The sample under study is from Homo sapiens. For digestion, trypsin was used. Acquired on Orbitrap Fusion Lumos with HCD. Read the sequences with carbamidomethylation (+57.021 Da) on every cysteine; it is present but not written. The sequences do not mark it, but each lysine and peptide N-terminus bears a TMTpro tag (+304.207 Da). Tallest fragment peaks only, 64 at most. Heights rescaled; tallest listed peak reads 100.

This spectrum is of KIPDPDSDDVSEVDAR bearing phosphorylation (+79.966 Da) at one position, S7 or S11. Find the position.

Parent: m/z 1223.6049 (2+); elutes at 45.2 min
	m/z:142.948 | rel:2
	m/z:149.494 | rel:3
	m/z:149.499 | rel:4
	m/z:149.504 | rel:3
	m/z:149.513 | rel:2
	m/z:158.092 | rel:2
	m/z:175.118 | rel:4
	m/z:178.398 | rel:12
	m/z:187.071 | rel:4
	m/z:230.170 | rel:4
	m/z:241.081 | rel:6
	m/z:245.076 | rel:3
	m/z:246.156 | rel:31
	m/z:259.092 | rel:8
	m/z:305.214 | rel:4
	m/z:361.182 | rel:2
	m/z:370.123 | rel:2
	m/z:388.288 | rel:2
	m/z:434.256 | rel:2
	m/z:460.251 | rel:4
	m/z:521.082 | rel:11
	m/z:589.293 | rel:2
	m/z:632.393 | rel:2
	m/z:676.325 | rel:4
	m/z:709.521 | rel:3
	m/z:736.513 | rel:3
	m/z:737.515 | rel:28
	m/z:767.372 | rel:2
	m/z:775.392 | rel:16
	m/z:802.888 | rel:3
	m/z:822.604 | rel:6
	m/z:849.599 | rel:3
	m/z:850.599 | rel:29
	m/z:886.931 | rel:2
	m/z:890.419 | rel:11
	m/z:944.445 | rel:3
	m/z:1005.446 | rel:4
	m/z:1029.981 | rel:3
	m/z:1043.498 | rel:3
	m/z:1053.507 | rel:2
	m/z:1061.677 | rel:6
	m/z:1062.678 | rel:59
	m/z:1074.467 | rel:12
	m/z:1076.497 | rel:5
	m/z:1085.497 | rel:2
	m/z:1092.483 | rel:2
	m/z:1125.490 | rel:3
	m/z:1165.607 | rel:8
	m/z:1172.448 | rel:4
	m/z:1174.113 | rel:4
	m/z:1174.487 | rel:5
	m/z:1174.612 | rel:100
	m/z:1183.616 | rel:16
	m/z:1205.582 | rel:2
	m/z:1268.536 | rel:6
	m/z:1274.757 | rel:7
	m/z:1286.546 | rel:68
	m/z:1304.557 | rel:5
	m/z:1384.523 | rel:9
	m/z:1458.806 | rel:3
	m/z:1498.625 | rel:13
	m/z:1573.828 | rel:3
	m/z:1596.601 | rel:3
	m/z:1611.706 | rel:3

The position is S7, as in KIPDPDS(+79.97)DDVSEVDAR. Agreement with y6 at 676.325, y7 at 775.392 and y8 at 890.419 is found for S7 but not for S11.

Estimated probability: 99%
Peak identities:
| m/z | ion |
|---|---|
| 158.092 | y1-NH3 |
| 175.118 | y1 |
| 187.071 | int(DA) |
| 246.156 | y2 |
| 305.214 | cleaved tag |
| 361.182 | y3 |
| 460.251 | y4 |
| 589.293 | y5 |
| 676.325 | y6 |
| 709.521 | a1 |
| 737.515 | b1 |
| 775.392 | y7 |
| 822.604 | a2 |
| 850.599 | b2 |
| 890.419 | y8 |
| 1005.446 | y9 |
| 1062.678 | b4 |
| 1074.467 | y10-H3PO4 |
| 1172.448 | y10 |
| 1174.612 | prec-H3PO4++ |
| 1274.757 | b6 |
| 1286.546 | y12-H3PO4 |
| 1384.523 | y12 |
| 1458.806 | b8-H3PO4 |
| 1498.625 | y14-H3PO4 |
| 1573.828 | b9-H3PO4 |
| 1596.601 | y14 |
| 1611.706 | y15-H3PO4 |